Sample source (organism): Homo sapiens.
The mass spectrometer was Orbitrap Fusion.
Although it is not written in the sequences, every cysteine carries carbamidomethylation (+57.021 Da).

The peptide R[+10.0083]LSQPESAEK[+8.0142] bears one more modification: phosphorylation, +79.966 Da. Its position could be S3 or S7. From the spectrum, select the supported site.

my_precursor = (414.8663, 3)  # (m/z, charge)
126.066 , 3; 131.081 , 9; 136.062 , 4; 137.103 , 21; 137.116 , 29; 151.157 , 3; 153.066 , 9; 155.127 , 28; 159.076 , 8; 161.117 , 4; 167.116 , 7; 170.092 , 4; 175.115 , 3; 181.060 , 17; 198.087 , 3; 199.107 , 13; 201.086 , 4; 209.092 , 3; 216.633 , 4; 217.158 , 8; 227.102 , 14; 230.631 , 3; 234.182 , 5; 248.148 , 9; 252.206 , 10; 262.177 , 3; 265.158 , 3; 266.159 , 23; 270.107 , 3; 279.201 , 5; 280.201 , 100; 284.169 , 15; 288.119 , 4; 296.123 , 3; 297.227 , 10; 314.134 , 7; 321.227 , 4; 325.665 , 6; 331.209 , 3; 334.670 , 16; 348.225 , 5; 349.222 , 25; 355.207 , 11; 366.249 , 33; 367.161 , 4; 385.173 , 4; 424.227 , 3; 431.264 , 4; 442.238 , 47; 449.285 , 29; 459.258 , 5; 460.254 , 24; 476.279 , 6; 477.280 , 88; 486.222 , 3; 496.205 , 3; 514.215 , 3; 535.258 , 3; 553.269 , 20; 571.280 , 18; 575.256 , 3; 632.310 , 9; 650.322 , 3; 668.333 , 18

The modification is assigned to S3: R[+10.0083]LS[+79.9663]QPESAEK[+8.0142]. The observation of y4 at 442.238, y5 at 571.280 and y6 at 668.333 is consistent with S3 and inconsistent with S7.

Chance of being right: 0.99
Fragment matches: 131.081 is SA-CO internal, 137.116 is y1-H2O, 155.127 is y1, 159.076 is SA internal, 175.115 is b3-H3PO4++, 199.107 is PE-CO internal, 201.086 is AE internal, 209.092 is PE-H2O internal, 227.102 is PE internal, 252.206 is a2, 266.159 is y2-H2O, 270.107 is ESA-H2O internal, 280.201 is b2, 284.169 is y2, 288.119 is ESA internal, 296.123 is PES-H2O internal, 314.134 is PES internal, 325.665 is y6-H2O++, 334.670 is y6++, 349.222 is b3-H3PO4, 355.207 is y3, 385.173 is PESA internal, 424.227 is y4-H2O, 442.238 is y4, 477.280 is b4-H3PO4, 514.215 is PESAE internal, 553.269 is y5-H2O, 571.280 is y5, 575.256 is b4, 650.322 is y6-H2O, 668.333 is y6